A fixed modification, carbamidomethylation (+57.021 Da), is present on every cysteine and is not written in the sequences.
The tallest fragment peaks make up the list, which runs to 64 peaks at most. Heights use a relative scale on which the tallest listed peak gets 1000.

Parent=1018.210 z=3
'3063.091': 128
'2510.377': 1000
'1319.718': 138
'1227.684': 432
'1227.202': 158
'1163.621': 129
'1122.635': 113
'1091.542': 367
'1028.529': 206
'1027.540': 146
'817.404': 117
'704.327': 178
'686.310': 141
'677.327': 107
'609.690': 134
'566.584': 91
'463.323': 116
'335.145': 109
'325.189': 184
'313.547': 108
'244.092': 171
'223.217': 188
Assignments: 244.092 internal-DGA | 1227.202 y21^2+ | 1319.718 y24^2+ | 2510.377 y22
What it could be:
- ADIDGAGPLYNILVDMIGDTERRPPILK | 0.60
- other | 0.40
Neutral mass: 3051.608 Da

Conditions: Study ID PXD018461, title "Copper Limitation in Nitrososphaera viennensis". Organism of origin: Nitrososphaera viennensis EN76. Sample details: strain: EN76; material: cells; treatment: copper limitation (TETA chelator); time: 13 days; extract: TRIzol protein extract. enzyme=trypsin. Note that the instrument was Q Exactive Plus. These are deconvoluted peaks, so an ion of higher charge, the precursor included, can appear at its 1+ m/z.